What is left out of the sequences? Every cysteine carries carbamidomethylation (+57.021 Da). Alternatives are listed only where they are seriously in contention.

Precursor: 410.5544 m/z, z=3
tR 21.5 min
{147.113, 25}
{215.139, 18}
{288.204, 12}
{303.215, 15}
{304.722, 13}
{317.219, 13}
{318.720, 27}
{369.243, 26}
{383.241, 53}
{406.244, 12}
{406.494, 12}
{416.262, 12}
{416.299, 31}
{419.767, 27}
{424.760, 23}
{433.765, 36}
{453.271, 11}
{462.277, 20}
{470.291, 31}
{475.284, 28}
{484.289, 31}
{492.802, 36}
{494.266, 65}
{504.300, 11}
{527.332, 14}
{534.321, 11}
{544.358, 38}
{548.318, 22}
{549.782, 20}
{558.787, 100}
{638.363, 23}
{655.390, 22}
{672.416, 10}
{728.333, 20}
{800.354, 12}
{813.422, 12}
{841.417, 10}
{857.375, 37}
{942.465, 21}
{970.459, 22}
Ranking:
- IEVRDNGEGIK (confidence 99%)
Mods: none; Theoretical neutral mass: 1228.6412 Da; Error: +0.2 ppm; Explained intensity: 29%; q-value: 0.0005; Protein match: PMS1 protein homolog 1 (PMS1, P54277); Location: 52-62; Organism: Homo sapiens; Order not fixed by the main ion series: V3-E8
Assignments: 558.787: y10^2, 494.266: y9^2, 147.113: y1, 970.459: b9, 942.465: a9, 549.782: y10-H2O^2, 215.139: a2, 317.219: y3

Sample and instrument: Organisms in this study: Homo sapiens and Mus musculus. PAC digest on HILIC beads (KingFisher) with trypsin; nanoLC on 25 cm Aurora C18 column, 70 min gradient; Orbitrap Fusion Lumos, DIA mode (45 windows). Sample conditions: genotype: JMJD5 wild type. Digested with trypsin. Fragmentation was carried out by HCD, with Orbitrap Fusion Lumos as the instrument.